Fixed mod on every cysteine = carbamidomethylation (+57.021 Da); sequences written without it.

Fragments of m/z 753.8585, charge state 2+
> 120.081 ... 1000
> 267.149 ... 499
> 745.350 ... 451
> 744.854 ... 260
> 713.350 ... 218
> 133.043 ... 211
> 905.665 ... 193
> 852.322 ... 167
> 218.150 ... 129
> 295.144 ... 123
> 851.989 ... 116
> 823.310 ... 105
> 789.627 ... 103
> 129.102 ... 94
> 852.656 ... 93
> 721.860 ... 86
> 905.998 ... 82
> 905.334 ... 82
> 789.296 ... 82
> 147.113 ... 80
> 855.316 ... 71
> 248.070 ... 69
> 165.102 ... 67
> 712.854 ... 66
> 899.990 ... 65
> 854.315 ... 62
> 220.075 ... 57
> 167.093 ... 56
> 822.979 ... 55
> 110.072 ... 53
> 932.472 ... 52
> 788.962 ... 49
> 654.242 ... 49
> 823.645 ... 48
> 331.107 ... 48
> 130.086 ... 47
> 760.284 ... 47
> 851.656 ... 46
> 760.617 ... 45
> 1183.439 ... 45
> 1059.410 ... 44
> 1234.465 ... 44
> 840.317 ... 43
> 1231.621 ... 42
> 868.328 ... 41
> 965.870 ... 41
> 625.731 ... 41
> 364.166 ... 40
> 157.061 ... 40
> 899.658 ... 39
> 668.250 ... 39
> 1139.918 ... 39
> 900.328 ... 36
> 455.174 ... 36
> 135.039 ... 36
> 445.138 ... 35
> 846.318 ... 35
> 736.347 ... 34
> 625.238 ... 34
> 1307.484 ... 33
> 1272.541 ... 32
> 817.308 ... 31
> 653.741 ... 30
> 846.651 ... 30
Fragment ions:
147.113 y1
218.150 y2
932.472 y9
1231.621 y12
129.102 y1-18
130.086 y1-17
445.138 b4-17
1272.541 b12-17
721.860 prec-64^2
744.854 prec-18^2
745.350 prec-17^2
Match: QM[Oxidation]GELGDKVEADAK [90%]
Modifications: oxidation on M2 | Molecular formula: C61H103N17O25S | Theoretical neutral mass: 1505.7032 Da | Share of listed intensity explained: 21% | Backbone bonds with an ion: 4 of 13 | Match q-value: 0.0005 | Order not shown by the fragments: Q1-M2, G3-L5, G6-D12

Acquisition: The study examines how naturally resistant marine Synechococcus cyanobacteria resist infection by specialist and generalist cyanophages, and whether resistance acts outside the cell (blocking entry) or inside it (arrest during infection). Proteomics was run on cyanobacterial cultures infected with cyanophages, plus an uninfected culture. Conditions of this sample: organism: Synechococcus; treatment: cyanophage infection. The digestion used trypsin. MS2 spectra: HCD, acquired on Q Exactive.